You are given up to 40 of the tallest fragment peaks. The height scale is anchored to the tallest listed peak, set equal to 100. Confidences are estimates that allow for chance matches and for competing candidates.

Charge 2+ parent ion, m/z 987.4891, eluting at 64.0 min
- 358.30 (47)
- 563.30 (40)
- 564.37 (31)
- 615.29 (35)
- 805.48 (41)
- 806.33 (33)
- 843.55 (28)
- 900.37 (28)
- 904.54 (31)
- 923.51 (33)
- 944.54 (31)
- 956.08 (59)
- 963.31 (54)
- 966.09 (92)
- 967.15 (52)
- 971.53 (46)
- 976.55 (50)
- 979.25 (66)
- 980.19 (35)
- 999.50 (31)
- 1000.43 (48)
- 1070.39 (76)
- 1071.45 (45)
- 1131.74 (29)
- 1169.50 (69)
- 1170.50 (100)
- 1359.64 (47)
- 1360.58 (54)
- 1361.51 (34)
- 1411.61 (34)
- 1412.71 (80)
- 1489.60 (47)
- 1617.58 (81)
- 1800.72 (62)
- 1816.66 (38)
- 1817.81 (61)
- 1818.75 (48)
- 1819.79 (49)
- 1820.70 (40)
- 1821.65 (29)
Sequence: [+229.1629]-QQEC[+125.0477]GVAVLEQMER (very strong, 99%)
Modifications: a TMT 6/10/11-plex tag on the N-terminus and N-ethylmaleimide on C4 | Theoretical neutral mass: 1972.9549 Da | Error: +4.4 ppm | From protein: Evolutionarily conserved signaling intermediate in Toll pathway, mitochondrial (Ecsit, Q9QZH6) | Protein positions: 157-170 | Species: Mus musculus | Precursor neutral mass: 1972.964 Da
Fragment ions: 358.30 [b1], 563.30 [y4], 615.29 [b3], 805.48 [y6], 843.55 [b4], 900.37 [b5], 904.54 [y7], 971.53 [a6], 999.50 [b6], 1070.39 [b7], 1071.45 [b7 iso1], 1131.74 [y10], 1169.50 [b8], 1359.64 [y11], 1411.61 [b10]

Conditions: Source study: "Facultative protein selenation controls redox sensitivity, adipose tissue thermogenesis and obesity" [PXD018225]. Material from Mus musculus was analysed. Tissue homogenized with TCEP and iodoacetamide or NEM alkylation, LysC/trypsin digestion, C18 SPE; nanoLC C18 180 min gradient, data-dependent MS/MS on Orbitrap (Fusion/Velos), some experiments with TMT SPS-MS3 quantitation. The proteins were cleaved with trypsin. The fragmentation method was CID, and the measurements were made on LTQ Orbitrap Velos. Fragment m/z values are accurate only to about 0.5.